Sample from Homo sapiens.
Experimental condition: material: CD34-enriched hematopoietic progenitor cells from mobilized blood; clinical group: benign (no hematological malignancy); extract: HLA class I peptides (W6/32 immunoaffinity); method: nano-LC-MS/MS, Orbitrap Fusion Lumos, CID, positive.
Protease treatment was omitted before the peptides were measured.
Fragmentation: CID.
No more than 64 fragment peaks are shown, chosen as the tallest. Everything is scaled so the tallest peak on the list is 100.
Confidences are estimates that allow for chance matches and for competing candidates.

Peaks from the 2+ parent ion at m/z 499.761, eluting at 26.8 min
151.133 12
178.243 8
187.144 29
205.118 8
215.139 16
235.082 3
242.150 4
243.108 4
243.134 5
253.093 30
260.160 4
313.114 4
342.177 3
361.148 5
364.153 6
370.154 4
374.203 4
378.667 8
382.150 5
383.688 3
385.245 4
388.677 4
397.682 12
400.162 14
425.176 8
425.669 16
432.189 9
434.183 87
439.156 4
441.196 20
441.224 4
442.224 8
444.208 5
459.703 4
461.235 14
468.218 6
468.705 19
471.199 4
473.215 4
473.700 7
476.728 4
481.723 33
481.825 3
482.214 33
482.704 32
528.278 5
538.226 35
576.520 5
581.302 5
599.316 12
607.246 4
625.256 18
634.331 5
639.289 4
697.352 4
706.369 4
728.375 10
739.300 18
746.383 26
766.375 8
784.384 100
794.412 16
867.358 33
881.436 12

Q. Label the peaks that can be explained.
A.
* 187.144 = a2
* 205.118 = y2
* 215.139 = b2
* 383.688 = y7-H2O²⁺
* 441.224 = b8²⁺
* 697.352 = y6
* 766.375 = y7-H2O
* 784.384 = y7
* 794.412 = b7
* 881.436 = b8

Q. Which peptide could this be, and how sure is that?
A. TLSNKSYSV (very strong)
Probable co-eluting peptide: DHADVSNQL [z=2] - b2 253.093, y2 260.160, y3 374.203, b4 439.156, y4 461.235, b5 538.226, b6 625.256, b7 739.300, b8 867.358